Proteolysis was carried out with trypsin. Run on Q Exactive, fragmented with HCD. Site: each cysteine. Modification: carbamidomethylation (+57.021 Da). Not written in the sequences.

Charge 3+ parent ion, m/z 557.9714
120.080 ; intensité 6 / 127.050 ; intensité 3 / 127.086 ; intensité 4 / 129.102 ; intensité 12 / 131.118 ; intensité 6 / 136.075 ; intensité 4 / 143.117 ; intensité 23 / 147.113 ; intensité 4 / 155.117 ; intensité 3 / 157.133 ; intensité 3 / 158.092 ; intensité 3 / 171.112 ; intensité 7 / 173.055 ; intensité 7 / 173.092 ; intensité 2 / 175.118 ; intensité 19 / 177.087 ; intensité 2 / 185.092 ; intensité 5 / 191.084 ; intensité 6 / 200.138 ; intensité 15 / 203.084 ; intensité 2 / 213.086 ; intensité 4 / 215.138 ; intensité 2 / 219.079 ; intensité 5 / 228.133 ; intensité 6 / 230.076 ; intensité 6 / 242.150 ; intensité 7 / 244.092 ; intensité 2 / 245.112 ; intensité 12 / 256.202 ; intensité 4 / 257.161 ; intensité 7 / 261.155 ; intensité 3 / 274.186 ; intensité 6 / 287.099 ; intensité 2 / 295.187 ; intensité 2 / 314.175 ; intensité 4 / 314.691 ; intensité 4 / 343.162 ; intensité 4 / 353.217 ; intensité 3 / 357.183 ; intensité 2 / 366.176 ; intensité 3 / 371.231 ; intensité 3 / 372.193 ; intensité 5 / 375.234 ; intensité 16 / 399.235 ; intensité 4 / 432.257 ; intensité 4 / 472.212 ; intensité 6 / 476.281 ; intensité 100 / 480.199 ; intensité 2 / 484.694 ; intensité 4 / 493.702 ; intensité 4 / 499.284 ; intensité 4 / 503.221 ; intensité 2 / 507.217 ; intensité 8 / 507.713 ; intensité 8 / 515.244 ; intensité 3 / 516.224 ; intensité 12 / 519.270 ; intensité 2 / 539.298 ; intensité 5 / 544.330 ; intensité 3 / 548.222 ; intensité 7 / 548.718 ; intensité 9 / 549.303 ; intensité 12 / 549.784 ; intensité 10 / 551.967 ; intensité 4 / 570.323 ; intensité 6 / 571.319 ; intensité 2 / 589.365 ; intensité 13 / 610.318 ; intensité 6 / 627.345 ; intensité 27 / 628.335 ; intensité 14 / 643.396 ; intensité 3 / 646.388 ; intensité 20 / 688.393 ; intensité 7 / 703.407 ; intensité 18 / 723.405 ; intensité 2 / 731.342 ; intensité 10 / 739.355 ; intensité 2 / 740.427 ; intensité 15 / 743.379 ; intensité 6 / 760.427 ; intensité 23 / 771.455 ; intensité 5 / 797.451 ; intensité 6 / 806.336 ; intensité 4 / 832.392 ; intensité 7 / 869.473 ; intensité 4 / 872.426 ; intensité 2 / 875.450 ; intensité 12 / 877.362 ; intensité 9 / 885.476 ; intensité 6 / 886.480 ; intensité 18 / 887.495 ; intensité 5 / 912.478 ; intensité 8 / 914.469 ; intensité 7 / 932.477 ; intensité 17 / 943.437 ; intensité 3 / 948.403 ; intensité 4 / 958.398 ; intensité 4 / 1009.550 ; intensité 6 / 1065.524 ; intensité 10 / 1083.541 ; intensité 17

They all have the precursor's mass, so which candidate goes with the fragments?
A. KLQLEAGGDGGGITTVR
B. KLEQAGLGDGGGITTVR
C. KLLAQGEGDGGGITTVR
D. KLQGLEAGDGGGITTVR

B: KLEQAGLGDGGGITTVR. Matched b and y ions stand at 16 for A, 20 for B, 16 for C and 16 for D.

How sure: very high
Identified fragments: y4 (476.281), b6 (627.345), y8 (760.427), internal GL-CO (143.117), y6 (646.388), y1 (175.118), y7 (703.407), y10 (932.477), b12 (1083.541), y3 (375.234), b7 (740.427), y5 (589.365), y9 (875.450), b12-H2O (1065.524), b9 (912.478), internal AGL (242.150), y10-H2O (914.469), internal GD (173.055), y2-NH3 (257.161), internal GL (171.112), internal GLG (228.133), internal GDG (230.076), b6-NH3 (610.318), y2 (274.186), b8 (797.451), b5 (570.323), b4 (499.284), b6++ (314.175), y6-H2O++ (314.691), internal GLGD (343.162), p-H2O+++ (551.967), b3-H2O (353.217), b3 (371.231), y1-NH3 (158.092), b7-NH3 (723.405), internal IT (215.138), y5++ (295.187), internal GDGG (287.099)